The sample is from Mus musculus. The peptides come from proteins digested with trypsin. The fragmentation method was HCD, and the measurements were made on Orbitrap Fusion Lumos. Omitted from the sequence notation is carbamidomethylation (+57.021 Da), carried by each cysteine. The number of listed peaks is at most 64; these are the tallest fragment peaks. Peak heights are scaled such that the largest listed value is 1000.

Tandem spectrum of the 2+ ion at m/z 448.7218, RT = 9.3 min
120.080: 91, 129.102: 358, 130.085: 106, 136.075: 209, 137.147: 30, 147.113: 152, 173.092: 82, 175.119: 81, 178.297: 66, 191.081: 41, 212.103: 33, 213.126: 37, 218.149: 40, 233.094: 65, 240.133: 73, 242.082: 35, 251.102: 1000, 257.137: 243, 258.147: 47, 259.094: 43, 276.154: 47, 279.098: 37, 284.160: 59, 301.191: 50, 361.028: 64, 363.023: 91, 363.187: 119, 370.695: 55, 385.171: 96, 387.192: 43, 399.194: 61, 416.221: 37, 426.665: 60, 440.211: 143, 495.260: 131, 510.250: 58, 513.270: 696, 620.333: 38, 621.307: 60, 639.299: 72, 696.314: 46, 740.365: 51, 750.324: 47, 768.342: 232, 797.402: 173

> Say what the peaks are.
y1 +K = 147.113, y2 +E = 276.154, y3 +S = 363.187, y4 +F = 510.250, y5 +E = 639.299, y6 +E = 768.342, b2 +KE = 258.147, b3 +E = 387.192, b6 +FSE = 750.324, y1-H2O = 129.102, y1-NH3 = 130.085, b2-H2O = 240.133, precursor-NH3^2 = 440.211, imm(F) = 120.080

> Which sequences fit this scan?
KEEFSEK
Probability correct: 99%

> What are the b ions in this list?
b2, b3 and b6.

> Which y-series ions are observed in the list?
y1, y2, y3, y4, y5 and y6.

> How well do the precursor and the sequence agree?
m/z calculated: 448.7216. Resulting error: +0.4 ppm.